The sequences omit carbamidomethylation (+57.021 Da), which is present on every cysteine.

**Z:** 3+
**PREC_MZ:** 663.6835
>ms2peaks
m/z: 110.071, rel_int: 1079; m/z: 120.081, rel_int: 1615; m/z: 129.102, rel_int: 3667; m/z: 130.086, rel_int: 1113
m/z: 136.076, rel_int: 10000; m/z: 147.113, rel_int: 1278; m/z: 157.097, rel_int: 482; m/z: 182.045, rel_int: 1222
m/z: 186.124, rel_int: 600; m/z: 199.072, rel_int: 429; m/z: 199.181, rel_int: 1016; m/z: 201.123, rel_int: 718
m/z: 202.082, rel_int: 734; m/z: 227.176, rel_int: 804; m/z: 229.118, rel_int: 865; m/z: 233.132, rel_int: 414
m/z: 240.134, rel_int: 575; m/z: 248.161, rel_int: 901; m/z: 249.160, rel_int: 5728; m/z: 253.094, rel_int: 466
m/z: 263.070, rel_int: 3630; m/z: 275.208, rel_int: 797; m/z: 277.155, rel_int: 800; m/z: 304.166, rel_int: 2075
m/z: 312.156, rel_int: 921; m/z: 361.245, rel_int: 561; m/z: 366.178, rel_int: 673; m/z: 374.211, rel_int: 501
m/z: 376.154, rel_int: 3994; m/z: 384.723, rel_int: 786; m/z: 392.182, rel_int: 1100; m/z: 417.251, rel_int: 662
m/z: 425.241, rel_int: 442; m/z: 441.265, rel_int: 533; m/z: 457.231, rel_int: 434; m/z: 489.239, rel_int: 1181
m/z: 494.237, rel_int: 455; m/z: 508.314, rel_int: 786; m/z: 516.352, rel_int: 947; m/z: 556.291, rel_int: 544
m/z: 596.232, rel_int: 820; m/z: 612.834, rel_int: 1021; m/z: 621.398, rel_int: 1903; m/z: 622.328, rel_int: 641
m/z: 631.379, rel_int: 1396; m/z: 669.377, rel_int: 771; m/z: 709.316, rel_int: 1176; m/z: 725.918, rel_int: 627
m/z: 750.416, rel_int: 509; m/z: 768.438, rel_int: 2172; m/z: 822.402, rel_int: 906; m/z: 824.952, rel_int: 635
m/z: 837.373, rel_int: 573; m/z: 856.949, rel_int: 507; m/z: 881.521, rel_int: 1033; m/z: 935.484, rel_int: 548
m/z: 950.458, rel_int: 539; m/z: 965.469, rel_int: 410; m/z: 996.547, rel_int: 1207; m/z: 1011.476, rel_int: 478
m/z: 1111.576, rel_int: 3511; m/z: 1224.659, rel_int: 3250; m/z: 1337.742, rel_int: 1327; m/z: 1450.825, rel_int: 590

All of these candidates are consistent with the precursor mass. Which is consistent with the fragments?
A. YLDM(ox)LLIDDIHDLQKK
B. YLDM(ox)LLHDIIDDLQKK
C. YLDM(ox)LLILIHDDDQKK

Option: A; peptide: YLDM(ox)LLIDDIHDLQKK. Matched ions (b and y): 20 for A, 14 for B and 13 for C.

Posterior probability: 99%
Interpreted peaks: 110.071: imm. H | 129.102: y(1)-H2O | 130.086: y(1)-NH3 | 136.076: imm. Y | 147.113: y(1) | 199.181: LL-CO internal | 201.123: LD-CO internal | 227.176: LL internal | 229.118: LD internal | 249.160: a(2) | 253.094: HD internal | 263.070: DM(ox) internal | 275.208: y(2) | 277.155: b(2) | 366.178: DIH internal | 374.211: M(ox)LL internal | 376.154: LDM(ox) internal | 384.723: y(6)^2+ | 392.182: b(3) | 441.265: y(7)^2+ | 457.231: LIDD internal | 489.239: LDM(ox)L internal | 494.237: HDLQ internal | 516.352: y(4) | 556.291: y(9)^2+ | 612.834: y(10)^2+ | 631.379: y(5) | 669.377: y(11)^2+ | 725.918: y(12)^2+ | 768.438: y(6) | 824.952: y(14)-CH4SO^2+ | 856.949: y(14)^2+ | 881.521: y(7) | 996.547: y(8) | 1111.576: y(9) | 1224.659: y(10) | 1337.742: y(11) | 1450.825: y(12)